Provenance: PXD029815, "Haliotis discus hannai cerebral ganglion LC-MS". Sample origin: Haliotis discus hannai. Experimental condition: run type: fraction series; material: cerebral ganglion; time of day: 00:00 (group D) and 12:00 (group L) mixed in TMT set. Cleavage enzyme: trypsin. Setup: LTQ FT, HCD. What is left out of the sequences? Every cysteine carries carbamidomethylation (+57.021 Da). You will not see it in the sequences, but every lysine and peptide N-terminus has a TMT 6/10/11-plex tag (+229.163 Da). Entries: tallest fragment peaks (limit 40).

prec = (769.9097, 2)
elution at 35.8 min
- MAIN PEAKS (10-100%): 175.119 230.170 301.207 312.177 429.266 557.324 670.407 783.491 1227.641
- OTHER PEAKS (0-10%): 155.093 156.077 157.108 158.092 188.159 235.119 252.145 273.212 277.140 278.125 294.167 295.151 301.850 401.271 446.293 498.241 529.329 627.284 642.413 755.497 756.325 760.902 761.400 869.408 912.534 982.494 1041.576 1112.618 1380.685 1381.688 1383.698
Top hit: AQQLIEEADHR (secure)
Chemical formula: C62[13C]4H108N19[15N]O22 | Theoretical neutral mass: 1537.8052 Da | Precursor error: -0.2 ppm | Bond coverage: 10 of 10 | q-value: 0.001 | Protein: Paramyosin (A0A286QYA2) | Measured neutral mass: 1537.805 Da
Annotated peaks: 157.108 (y1-H2O), 158.092 (y1-NH3), 175.119 (y1), 230.170 (tag ion), 273.212 (a1), 294.167 (y2-H2O), 295.151 (y2-NH3), 301.207 (b1), 312.177 (y2), 401.271 (a2), 429.266 (b2), 498.241 (y4), 529.329 (a3), 557.324 (b3), 627.284 (y5), 642.413 (a4), 670.407 (b4), 755.497 (a5), 756.325 (y6), 760.902 (precursor-H2O²⁺), 761.400 (precursor-NH3²⁺), 783.491 (b5), 869.408 (y7), 912.534 (b6), 982.494 (y8), 1041.576 (b7), 1112.618 (b8), 1227.641 (b9)